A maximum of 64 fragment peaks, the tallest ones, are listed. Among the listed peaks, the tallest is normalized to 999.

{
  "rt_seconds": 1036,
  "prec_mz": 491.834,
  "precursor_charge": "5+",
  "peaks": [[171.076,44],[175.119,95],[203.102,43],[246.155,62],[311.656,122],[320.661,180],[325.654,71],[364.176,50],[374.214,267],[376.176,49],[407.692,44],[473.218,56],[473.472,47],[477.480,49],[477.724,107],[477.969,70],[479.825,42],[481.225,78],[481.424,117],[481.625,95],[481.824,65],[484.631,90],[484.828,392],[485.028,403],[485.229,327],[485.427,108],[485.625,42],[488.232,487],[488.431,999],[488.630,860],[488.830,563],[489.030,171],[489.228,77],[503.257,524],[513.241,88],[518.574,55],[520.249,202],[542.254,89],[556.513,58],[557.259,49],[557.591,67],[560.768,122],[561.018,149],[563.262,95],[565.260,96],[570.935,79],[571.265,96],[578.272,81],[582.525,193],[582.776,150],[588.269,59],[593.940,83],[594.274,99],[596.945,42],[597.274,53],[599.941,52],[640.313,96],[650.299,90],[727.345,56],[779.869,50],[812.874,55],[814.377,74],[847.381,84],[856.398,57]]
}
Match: QSGTRHTESSSRGQAASSHEQAR [99%]
Mods: none; Calculated mass: 2454.1344 Da; Share of listed intensity explained: 59%; Backbone bonds with an ion: 11 of 22; Source protein: Filaggrin (FLG, P20930); Order not fixed by the main ion series: Q1-H6, S9-R12, G13-A16
Peaks accounted for:
y(1)+	175.12
y(2)+	246.16
y(3)+	374.21
y(4)+	503.26
y(5)+	640.31
y(5)++	320.66
y(6)+	727.35
y(6)++	364.18
y(7)+	814.38
y(7)++	407.69
y(11)++	571.27
y(15)++	779.87
y(15)+++	520.25
y(16)+++	563.26
y(17)+++	596.95
y(5)-H2O++	311.66
b(5)-NH3+	513.24
b(6)-NH3+	650.30
b(6)-NH3++	325.65
b(7)-NH3++	376.18
b(16)-NH3++	812.87
b(17)-NH3++	856.40
parent-H2O^5	488.23
parent-NH3^5	488.43
parent-NH3^5 isotope	488.63
parent-NH3^5 2nd isotope	488.83
parent-NH3^5 3rd isotope	489.03
y(17)+++ isotope	597.27

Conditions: Sample species: Homo sapiens. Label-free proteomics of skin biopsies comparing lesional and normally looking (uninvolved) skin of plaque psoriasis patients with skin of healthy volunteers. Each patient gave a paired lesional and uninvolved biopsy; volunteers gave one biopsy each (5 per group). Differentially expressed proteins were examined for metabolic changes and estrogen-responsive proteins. The sample: material: healthy skin; clinical group: healthy volunteer. Digestion of the proteins employed trypsin. The mass spectrometer used was Q Exactive, with HCD as the fragmentation method.